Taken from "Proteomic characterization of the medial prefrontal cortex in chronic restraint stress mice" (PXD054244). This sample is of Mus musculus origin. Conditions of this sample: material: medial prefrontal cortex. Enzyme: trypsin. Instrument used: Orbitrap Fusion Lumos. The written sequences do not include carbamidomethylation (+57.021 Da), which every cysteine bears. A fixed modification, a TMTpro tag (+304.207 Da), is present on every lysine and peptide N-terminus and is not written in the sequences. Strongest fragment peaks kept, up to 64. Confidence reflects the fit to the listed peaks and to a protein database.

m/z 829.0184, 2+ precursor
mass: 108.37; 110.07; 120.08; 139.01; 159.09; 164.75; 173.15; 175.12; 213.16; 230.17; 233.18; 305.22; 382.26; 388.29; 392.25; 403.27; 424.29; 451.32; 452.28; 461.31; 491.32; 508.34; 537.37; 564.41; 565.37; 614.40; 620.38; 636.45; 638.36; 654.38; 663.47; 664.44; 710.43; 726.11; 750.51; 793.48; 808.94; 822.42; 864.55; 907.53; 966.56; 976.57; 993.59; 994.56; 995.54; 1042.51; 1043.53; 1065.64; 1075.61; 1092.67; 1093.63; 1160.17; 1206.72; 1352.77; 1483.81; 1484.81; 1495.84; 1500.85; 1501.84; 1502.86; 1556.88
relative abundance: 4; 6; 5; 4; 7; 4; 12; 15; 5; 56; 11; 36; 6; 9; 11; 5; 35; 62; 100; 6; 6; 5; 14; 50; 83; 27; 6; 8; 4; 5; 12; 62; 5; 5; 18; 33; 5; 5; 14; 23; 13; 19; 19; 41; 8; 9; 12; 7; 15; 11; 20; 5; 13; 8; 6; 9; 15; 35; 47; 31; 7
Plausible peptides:
  FLVENSVLK (confident, 99%)
Modifications: only the fixed ones
Error: +6.9 ppm
Bonds covered: 8 of 8
From protein: Geranylgeranyl transferase type-2 subunit alpha (Rabggta, Q9JHK4)
Protein's organism: Mus musculus
Fragment ions: 452.28 [b1], 565.37 [b2], 451.32 [y1], 664.44 [b3], 564.41 [y2], 994.56 [b6], 305.22 [intact tag], 424.29 [a1], 793.48 [b4], 907.53 [b5], 1093.63 [b7], 976.57 [y6-NH3], 993.59 [y6], 750.51 [y4], 1075.61 [b7-H2O], 537.37 [a2], 864.55 [y5], 966.56 [a6], 1206.72 [b8], 663.47 [y3], 1092.67 [y7], 636.45 [a3], 120.08 [imm(F)], 213.16 [int LV]